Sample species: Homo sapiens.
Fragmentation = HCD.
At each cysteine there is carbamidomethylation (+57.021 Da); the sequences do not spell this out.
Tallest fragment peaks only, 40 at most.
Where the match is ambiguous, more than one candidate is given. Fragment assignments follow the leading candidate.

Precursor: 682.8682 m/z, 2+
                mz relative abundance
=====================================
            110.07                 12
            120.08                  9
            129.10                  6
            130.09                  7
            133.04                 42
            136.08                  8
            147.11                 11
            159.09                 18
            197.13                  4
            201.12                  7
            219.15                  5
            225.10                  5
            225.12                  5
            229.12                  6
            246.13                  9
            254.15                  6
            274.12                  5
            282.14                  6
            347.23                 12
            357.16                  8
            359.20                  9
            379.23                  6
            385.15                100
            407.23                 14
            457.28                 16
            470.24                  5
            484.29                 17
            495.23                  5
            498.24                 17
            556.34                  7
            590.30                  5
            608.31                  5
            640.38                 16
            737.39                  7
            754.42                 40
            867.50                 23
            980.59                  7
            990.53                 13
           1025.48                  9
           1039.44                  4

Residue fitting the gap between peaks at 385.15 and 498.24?
With a residue mass of 113.08, leucine or isoleucine (L/I) matches the gap of 113.09.

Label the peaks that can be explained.
147.11 -> y1, 347.23 -> y3, 484.29 -> y4, 640.38 -> y6, 754.42 -> y7, 867.50 -> y8, 980.59 -> y9, 225.12 -> b2, 385.15 -> b3, 498.24 -> b4, 129.10 -> y1-18, 130.09 -> y1-17, 737.39 -> y7-17, 197.13 -> a2, 357.16 -> a3, 470.24 -> a4, 201.12 -> int(SI), 225.10 -> int(HS), 246.13 -> int(LC-28), 274.12 -> int(LC), 110.07 -> H immonium, 133.04 -> C(cam) immonium

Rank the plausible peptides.
[Gln->pyro-Glu]-QLCLINGVHSIK - confident

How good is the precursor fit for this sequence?
That is an error of -4.7 ppm, since the calculated m/z is 682.8714.

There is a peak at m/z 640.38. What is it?
m/z 640.38 is labelled y6, which refers to the last 6 residues (GVHSIK), charge 1+.

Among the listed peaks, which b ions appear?
b2, b3 and b4.